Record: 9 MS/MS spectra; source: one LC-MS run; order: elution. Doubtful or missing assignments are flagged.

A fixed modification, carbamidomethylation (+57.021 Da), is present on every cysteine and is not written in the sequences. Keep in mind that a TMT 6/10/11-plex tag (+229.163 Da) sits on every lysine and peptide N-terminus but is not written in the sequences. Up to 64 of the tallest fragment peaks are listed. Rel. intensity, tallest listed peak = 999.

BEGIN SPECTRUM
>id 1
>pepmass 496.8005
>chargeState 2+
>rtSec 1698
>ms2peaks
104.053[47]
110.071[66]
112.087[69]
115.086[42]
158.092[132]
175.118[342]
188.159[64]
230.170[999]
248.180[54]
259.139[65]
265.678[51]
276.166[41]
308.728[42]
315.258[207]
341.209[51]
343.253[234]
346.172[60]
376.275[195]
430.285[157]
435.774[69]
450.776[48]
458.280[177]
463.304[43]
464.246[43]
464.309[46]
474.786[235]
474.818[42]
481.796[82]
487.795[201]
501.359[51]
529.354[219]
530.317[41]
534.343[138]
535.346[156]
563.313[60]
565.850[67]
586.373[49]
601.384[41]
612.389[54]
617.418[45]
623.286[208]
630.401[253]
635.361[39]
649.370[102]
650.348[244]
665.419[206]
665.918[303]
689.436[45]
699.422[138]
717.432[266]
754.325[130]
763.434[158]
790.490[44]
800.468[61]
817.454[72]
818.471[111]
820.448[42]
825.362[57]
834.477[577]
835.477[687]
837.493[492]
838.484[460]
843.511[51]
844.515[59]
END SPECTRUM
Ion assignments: 175.118 y(1) | 276.166 y(2) | 464.246 y(4) | 563.313 y(5) | 650.348 y(6) | 343.253 b(1) | 430.285 b(2) | 529.354 b(3) | 630.401 b(4) | 717.432 b(5) | 158.092 y(1)-NH3 | 259.139 y(2)-NH3 | 346.172 y(3)-NH3 | 612.389 b(4)-H2O | 699.422 b(5)-H2O | 800.468 b(6)-H2O | 315.258 a(1) | 501.359 a(3) | 689.436 a(5) | 487.795 p-H2O++ | 112.087 imm(R-NH3) | 230.170 intact tag
Best candidate: LSVTSTR
Certainty: 0.85
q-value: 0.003

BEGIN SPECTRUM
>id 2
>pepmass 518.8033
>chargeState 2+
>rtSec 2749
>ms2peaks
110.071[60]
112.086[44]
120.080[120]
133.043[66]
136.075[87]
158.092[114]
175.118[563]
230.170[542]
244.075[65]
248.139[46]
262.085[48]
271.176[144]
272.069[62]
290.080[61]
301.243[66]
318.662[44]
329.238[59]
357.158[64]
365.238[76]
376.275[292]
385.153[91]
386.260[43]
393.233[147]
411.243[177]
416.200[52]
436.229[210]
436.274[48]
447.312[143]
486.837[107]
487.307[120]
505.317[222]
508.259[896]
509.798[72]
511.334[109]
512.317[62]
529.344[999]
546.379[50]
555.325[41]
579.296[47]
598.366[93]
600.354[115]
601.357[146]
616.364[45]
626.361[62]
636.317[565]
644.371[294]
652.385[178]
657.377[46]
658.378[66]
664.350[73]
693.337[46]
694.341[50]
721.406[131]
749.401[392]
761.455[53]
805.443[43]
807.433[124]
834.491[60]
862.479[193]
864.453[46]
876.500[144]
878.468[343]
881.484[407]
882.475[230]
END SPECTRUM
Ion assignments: nothing assigned
Best candidate: no reliable match

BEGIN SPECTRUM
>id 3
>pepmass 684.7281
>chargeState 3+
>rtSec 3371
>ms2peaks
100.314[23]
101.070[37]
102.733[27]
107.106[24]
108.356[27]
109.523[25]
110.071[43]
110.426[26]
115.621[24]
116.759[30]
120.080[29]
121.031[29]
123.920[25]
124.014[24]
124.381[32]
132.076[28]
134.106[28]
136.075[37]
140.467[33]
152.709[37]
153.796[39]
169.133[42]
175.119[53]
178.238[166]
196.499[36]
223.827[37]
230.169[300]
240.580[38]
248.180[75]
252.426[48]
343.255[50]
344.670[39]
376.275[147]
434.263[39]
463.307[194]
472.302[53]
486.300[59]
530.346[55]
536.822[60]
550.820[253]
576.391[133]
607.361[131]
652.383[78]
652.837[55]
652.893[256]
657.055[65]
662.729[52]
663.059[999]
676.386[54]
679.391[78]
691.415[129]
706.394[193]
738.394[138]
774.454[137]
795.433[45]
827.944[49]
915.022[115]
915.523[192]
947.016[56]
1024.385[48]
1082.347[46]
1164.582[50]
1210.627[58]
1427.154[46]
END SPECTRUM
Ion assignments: nothing assigned
Best candidate: unknown

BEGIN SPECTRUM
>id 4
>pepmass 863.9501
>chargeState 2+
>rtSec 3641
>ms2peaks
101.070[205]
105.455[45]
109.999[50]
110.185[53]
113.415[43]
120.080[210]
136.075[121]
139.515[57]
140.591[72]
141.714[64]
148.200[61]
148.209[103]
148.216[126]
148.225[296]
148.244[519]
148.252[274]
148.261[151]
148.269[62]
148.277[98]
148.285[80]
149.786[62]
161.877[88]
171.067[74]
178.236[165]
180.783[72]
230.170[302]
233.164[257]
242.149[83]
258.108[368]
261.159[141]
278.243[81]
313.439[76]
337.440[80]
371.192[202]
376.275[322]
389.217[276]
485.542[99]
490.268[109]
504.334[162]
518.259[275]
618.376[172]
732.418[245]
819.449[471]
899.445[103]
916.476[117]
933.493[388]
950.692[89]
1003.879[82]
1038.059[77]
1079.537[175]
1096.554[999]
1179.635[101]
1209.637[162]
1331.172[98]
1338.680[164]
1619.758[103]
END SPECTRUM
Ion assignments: nothing assigned
Best candidate: no peptide assigned

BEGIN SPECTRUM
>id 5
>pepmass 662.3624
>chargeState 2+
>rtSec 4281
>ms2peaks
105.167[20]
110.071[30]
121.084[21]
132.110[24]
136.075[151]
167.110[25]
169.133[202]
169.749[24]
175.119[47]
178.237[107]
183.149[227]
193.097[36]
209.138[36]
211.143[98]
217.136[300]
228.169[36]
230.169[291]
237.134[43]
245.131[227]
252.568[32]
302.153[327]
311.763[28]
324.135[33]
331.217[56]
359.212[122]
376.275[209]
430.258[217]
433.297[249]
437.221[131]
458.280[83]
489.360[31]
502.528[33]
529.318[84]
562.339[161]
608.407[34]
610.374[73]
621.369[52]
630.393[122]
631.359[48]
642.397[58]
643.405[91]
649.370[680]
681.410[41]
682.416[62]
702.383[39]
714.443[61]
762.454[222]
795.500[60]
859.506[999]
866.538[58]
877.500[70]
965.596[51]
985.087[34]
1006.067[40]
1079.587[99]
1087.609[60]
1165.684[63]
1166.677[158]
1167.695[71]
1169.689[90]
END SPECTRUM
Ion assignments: nothing assigned
Best candidate: unassigned

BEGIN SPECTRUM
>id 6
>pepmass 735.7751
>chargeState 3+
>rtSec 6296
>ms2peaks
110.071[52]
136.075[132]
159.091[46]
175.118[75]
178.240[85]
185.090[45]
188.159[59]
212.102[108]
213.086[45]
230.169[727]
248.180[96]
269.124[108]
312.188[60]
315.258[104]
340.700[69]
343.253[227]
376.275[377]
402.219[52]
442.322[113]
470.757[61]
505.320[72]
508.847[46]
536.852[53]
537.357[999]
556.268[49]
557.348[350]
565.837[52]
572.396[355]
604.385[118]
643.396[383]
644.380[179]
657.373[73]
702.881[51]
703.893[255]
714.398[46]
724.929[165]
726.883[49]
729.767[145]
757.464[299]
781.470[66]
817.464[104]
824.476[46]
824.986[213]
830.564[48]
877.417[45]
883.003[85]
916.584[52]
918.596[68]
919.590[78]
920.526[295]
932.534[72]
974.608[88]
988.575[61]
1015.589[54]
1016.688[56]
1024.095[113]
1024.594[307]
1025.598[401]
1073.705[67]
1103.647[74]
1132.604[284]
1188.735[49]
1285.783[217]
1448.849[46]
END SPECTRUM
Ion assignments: nothing assigned
Best candidate: unidentified

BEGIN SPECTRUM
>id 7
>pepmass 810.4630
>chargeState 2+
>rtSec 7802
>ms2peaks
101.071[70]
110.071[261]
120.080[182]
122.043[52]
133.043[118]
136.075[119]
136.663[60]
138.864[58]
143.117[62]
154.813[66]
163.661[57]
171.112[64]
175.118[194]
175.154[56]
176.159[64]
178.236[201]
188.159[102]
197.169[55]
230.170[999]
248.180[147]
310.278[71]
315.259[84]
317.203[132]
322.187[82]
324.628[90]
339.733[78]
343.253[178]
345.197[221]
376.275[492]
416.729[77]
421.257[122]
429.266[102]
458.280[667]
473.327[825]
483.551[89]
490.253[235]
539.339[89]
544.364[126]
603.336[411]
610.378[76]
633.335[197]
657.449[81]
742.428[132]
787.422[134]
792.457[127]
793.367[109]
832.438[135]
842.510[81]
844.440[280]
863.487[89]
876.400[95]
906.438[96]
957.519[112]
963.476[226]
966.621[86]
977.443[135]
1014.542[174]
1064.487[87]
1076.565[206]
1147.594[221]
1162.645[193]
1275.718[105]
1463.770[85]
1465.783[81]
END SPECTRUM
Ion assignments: nothing assigned
Best candidate: not identified

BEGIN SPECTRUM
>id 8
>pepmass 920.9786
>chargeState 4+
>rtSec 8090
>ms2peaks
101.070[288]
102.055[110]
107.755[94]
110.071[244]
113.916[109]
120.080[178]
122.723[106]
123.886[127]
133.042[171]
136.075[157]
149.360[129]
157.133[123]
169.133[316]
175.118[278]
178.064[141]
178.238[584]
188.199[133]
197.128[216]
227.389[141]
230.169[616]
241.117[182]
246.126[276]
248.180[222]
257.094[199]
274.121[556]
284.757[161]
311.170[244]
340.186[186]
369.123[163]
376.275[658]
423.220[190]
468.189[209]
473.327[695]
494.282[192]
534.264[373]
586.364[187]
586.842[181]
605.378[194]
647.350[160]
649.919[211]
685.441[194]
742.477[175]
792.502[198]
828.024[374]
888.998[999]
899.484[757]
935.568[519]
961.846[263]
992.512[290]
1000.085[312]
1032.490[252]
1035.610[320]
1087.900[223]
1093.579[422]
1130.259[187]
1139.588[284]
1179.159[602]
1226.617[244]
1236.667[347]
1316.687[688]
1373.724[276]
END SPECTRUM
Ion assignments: nothing assigned
Best candidate: none found

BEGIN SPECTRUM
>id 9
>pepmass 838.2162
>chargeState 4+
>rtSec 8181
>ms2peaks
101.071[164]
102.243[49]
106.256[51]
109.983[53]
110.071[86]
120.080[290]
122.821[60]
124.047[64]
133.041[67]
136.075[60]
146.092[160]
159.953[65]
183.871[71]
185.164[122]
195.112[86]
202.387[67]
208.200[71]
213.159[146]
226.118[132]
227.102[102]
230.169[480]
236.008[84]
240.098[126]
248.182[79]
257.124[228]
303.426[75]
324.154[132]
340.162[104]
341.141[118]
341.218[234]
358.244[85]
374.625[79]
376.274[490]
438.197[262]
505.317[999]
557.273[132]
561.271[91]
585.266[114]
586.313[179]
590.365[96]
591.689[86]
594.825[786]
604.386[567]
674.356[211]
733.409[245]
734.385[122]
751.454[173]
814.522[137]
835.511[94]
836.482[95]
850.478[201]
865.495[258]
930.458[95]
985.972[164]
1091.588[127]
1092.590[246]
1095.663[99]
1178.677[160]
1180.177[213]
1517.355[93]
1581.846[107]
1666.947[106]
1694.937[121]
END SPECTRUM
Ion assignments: nothing assigned
Best candidate: no peptide assigned

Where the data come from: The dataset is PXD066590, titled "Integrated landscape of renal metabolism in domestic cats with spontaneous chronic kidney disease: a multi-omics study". This sample is of Felis catus origin. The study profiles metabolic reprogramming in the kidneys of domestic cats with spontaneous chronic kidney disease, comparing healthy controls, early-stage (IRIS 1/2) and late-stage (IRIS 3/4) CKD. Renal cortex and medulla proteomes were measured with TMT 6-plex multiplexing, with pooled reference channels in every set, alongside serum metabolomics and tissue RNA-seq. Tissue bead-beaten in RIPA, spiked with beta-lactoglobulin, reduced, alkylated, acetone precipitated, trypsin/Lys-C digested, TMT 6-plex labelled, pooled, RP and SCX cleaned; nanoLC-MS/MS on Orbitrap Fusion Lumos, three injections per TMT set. Recorded for this sample: material: kidney cortex. The sample was digested using trypsin. The instrument was Orbitrap Fusion Lumos.